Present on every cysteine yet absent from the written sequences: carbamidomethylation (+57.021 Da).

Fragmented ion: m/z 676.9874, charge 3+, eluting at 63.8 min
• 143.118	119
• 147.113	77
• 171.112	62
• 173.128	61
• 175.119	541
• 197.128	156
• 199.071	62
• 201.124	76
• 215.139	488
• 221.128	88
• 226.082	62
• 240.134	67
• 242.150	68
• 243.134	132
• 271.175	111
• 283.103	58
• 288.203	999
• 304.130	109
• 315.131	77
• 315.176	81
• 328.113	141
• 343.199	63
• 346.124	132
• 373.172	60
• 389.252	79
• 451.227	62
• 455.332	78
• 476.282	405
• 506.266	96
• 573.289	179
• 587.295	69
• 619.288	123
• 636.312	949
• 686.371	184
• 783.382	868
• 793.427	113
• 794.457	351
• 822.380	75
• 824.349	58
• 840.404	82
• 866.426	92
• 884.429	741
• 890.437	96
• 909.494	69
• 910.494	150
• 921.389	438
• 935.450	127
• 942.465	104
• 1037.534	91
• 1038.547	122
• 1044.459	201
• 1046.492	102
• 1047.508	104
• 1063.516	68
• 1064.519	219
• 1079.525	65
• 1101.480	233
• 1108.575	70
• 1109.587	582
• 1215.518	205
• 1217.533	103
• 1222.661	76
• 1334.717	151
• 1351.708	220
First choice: VKDTEIQNGCTFCSTIR
How sure: 99%
Modifications: only the fixed ones; Error: -0.0 ppm; Share of listed intensity explained: 59%; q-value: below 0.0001; Precursor neutral mass: 2027.940 Da
Peak assignments: y1 175.119 | int TI-H2O 197.128 | int TI 215.139 | int IQ 242.150 | int EI 243.134 | y2-NH3 271.175 | y2 288.203 | int DTE-H2O 328.113 | b3 343.199 | int DTE 346.124 | y3 389.252 | y4 476.282 | b5 573.289 | y5-NH3 619.288 | y5 636.312 | b6 686.371 | y6 783.382 | y7-H2O 866.426 | y7 884.429 | y8 1044.459 | y9 1101.480 | y10 1215.518

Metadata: The sample material stems from Schistosoma mansoni. Experimental condition: material: male posterior third (back end); time: adult, 45 days after mouse infection; sex: male. Protease: trypsin.